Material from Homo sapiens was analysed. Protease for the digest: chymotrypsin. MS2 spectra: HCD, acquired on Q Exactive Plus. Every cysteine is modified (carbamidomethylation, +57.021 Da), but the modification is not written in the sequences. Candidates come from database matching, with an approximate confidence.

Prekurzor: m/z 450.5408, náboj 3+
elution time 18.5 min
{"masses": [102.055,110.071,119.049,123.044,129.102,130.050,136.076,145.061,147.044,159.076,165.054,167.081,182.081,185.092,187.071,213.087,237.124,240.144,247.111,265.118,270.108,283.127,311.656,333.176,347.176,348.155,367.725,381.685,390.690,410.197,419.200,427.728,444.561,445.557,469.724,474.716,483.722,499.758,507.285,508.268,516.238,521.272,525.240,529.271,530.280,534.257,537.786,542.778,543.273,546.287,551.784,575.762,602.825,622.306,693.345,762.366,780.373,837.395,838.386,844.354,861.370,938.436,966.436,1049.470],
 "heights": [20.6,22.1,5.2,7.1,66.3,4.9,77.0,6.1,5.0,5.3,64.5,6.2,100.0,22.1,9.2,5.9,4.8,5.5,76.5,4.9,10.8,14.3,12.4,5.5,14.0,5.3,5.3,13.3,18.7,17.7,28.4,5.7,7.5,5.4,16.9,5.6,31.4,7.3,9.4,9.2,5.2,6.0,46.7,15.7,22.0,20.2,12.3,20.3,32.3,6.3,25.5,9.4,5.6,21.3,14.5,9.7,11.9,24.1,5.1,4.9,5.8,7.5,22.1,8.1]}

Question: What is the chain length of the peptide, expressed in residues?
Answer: It contains 13 residues.

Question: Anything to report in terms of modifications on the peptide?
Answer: None to report.

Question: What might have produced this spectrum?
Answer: GHRGVDASGETTY
Estimated confidence: 99%

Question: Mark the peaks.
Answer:
102.055 Imm-E
110.071 Imm-H
136.076 Imm-Y
145.061 internal-SG
159.076 internal-AS
182.081 y1
187.071 internal-DA
265.118 y2-H2O
283.127 y2
311.656 b6^2
333.176 b3-H2O
347.176 b7^2
381.685 b8-H2O^2
390.690 b8^2
410.197 b9-H2O^2
419.200 b9^2
474.716 b10-H2O^2
483.722 b10^2
525.240 b11-H2O^2
575.762 b12-H2O^2
622.306 b6
693.345 b7
762.366 b8-H2O
780.373 b8
837.395 b9
938.436 a10
966.436 b10
1049.470 b11-H2O